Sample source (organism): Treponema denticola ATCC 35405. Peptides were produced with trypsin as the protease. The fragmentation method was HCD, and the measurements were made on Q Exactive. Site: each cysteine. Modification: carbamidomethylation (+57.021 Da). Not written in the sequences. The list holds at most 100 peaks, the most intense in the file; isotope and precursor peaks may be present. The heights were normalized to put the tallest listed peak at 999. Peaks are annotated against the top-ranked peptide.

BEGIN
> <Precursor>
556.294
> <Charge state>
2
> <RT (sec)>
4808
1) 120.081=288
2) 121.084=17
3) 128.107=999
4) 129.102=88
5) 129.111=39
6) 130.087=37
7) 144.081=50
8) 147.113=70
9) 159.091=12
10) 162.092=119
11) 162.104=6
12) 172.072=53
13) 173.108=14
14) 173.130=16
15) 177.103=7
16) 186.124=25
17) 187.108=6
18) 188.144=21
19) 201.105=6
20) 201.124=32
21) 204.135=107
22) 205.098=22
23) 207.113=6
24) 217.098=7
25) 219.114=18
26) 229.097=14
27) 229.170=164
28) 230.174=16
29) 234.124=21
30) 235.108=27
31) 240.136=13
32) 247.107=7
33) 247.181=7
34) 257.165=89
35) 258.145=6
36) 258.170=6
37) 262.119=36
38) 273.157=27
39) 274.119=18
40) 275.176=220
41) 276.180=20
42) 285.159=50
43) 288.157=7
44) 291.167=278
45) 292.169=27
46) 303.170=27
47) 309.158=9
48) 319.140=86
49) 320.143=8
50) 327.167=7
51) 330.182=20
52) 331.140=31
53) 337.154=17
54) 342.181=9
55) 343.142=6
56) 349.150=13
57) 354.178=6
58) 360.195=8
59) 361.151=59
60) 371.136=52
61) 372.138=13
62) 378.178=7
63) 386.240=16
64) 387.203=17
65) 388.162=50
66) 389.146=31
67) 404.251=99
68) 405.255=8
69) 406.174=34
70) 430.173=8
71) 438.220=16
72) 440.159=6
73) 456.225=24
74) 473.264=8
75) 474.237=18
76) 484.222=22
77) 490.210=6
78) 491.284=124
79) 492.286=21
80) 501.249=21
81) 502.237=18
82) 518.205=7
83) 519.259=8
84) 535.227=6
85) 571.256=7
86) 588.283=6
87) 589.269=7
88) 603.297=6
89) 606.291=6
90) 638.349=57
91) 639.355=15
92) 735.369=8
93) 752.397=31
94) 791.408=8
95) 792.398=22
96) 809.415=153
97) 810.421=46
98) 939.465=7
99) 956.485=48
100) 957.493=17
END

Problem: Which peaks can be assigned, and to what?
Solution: 147.113 y1, 204.135 y2, 291.167 y3, 404.251 y4, 491.284 y5, 638.349 y6, 752.397 y7, 809.415 y8, 956.485 y9, 303.170 b2, 360.195 b3, 474.237 b4, 129.102 y1-H2O, 130.087 y1-NH3, 186.124 y2-H2O, 187.108 y2-NH3, 273.157 y3-H2O, 386.240 y4-H2O, 735.369 y7-NH3, 791.408 y8-H2O, 939.465 y9-NH3, 285.159 b2-H2O, 342.181 b3-H2O, 456.225 b4-H2O, 603.297 b5-H2O, 128.107 a1, 275.176 a2, 172.072 int GN, 173.130 int SL-CO, 177.103 int FG-CO, 201.124 int SL, 205.098 int FG, 207.113 int FS-CO, 217.098 int FS-H2O, 234.124 int NF-CO, 235.108 int FS, 240.136 int LSG-H2O, 258.145 int LSG, 262.119 int NF, 288.157 int SLS, 319.140 int FGN, 331.140 int NFS-H2O, 349.150 int NFS, 406.174 int GNFS, 120.081 F immonium, 121.084 F immonium 13C, 129.111 a1 13C, 276.180 a2 13C, 292.169 y3 13C, 320.143 int FGN 13C, 405.255 y4 13C, 492.286 y5 13C, 639.355 y6 13C, 810.421 y8 13C, 957.493 y9 13C

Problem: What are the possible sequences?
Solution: (+42.01)-LFGNFSLSGK
Certainty: 85%

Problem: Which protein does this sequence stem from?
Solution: Amino acid carrier family protein (TDE_1259, Q73N96), residues 55 to 64.